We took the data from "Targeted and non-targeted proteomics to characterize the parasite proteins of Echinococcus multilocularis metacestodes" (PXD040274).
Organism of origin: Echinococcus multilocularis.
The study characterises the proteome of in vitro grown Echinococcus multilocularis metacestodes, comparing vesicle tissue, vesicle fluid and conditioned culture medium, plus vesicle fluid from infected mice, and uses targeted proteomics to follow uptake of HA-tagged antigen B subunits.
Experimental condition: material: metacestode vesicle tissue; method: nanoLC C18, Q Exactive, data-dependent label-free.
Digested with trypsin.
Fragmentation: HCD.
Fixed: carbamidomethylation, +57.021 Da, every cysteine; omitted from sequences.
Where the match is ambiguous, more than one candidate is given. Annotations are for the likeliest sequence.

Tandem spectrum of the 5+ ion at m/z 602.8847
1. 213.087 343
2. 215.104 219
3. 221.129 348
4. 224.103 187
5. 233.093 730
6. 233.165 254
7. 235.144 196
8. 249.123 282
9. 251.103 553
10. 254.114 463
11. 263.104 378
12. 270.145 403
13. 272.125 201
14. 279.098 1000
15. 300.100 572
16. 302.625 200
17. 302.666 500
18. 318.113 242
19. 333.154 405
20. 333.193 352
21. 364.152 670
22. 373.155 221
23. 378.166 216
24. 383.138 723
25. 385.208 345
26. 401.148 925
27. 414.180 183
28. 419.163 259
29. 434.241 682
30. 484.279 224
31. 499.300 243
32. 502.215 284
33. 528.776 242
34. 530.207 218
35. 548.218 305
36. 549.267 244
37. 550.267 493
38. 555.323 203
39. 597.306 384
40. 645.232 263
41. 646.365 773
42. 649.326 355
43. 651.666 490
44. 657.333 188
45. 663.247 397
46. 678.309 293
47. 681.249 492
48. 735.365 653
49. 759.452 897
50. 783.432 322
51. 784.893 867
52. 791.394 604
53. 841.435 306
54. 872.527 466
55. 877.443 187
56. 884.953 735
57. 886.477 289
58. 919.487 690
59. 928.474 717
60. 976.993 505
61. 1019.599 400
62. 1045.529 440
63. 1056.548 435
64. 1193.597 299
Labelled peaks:
213.087	int(DP)
215.104	int(DV)
221.129	int(TF-CO)
249.123	int(TF)
251.103	int(YD-CO)
254.114	int(PSS-H2O)
263.104	int(FD)
272.125	int(PSS)
279.098	int(YD)
300.100	b3-H2O+
318.113	b3+
333.193	y2+
364.152	int(TFD)
378.166	int(DVY)
385.208	int(PSSL)
401.148	b4-H2O+
414.180	int(FEH)
419.163	b4+
434.241	y3+
484.279	int(PSSLV)
528.776	y8++
548.218	b5-H2O+
549.267	y4+
597.306	y9++
651.666	y16+++
663.247	b6-H2O+
678.309	y5+
681.249	b6+
735.365	y11++
784.893	y12++
791.394	y6+
841.435	y13++
884.953	y14++
919.487	y7+
928.474	y15++
976.993	y16++
1056.548	y8+
1193.597	y9+
Hits:
- EGMTFDVYDPSSLVFEHHKLEDTWK (confident)
Modifications: none
Chemical formula: C137H196N32O43S
Precursor mass error: +0.5 ppm
Precursor neutral mass: 3009.387 Da
Probably mixed in: RGDIIVEFDIVYPDR, charge 3, m/z 602.98; its peaks: b5+ 555.323, y5+ 649.326, b7+ 783.432, y7+ 877.443, b9+ 1045.529